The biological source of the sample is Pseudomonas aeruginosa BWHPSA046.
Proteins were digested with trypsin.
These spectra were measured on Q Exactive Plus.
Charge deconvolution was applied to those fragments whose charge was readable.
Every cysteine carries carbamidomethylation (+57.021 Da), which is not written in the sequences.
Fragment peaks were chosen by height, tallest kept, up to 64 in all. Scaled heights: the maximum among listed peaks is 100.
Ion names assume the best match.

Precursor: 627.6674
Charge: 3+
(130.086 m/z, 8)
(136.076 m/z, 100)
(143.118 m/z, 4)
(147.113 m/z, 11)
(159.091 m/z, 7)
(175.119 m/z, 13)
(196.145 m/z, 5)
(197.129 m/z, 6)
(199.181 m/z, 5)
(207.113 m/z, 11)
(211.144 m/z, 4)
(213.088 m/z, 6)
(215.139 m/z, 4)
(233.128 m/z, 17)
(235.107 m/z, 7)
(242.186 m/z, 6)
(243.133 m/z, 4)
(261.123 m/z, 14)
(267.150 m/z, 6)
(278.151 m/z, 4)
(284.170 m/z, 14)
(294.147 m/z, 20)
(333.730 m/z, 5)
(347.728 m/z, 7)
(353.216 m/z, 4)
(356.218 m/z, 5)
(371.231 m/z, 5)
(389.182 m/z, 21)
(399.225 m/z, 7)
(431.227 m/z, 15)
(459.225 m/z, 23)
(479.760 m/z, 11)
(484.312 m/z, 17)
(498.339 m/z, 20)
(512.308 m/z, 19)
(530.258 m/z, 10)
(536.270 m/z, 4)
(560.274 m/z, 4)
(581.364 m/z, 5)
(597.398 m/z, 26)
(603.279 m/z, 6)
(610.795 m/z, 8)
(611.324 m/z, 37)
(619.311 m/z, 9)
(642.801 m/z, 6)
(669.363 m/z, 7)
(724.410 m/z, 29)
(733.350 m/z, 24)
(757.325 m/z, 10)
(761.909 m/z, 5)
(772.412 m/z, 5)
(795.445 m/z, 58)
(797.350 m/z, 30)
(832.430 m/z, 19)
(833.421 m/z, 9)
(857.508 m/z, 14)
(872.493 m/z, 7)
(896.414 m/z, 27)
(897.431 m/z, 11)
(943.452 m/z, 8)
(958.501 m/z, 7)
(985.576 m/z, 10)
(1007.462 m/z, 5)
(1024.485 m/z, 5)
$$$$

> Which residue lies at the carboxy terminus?
Lysine (K)

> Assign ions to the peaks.
147.113 is y1 +K; 294.147 is y2 +M[+15.9949]; 536.270 is y4 +EI; 797.350 is y6 +NM[+15.9949]; 896.414 is y7 +V; 1024.485 is y8 +Q; 642.801 is y10++ +PY; 242.186 is b2 +IK; 371.231 is b3 +E; 484.312 is b4 +L; 597.398 is b5 +L; 347.728 is b6++ +P; 857.508 is b7 +Y; 985.576 is b8 +Q; 130.086 is y1-NH3; 619.311 is y5-CH4SO; 733.350 is y6-CH4SO; 1007.462 is y8-NH3; 353.216 is b3-H2O; 356.218 is int(ELL); 389.182 is int(PYQ); 136.076 is Y immonium

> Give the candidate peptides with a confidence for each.
- IKELLPYQVNM[+15.9949]EIM[+15.9949]K: almost certain, 99%

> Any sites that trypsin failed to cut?
Yes, 1: after K2.

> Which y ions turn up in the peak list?
y1, y2, y4, y6, y7, y8 and y10.

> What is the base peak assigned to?
The ion observed at m/z 136.076 is Y immonium. It represents the immonium ion of tyrosine.